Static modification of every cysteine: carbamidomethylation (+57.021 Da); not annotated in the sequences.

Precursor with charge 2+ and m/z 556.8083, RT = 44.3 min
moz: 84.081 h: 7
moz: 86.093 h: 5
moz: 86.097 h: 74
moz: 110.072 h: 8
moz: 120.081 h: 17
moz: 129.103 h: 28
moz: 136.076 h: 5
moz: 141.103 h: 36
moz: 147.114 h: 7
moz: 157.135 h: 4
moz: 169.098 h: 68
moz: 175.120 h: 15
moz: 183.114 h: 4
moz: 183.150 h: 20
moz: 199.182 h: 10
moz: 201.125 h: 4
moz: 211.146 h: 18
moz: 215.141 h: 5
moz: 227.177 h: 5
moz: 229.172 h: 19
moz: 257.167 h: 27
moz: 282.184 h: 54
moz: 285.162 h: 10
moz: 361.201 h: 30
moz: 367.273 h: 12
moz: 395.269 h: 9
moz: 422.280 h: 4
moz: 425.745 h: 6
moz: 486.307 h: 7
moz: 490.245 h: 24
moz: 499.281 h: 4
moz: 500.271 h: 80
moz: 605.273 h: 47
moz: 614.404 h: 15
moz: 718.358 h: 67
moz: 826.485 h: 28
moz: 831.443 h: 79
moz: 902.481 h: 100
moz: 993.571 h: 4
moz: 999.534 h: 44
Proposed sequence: IPALIDEWR
Confidence: very strong, 99%
Modified residues: none; Chemical formula: C52H81N13O14; Precursor mass error: -0.5 ppm; Explained intensity: 78%; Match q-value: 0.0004; Order not fixed by the main ion series: none
Fragment assignments:
immonium L/I 86.097
PA-CO internal 141.103
PA internal 169.098
y_1 175.120
a_2 183.150
LI-CO internal 199.182
b_2 211.146
LI internal 227.177
b_3 282.184
y_2 361.201
a_4 367.273
b_4 395.269
y_3 490.245
y_8(2+) 500.271
y_4 605.273
y_5 718.358
y_6 831.443
y_7 902.481
y_8 999.534

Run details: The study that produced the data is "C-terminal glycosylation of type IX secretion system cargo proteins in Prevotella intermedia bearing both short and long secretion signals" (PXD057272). The material is from Prevotella intermedia ATCC 25611 = DSM 20706. Protein cleavage by trypsin. Mass spectrometer used: Orbitrap Fusion Lumos.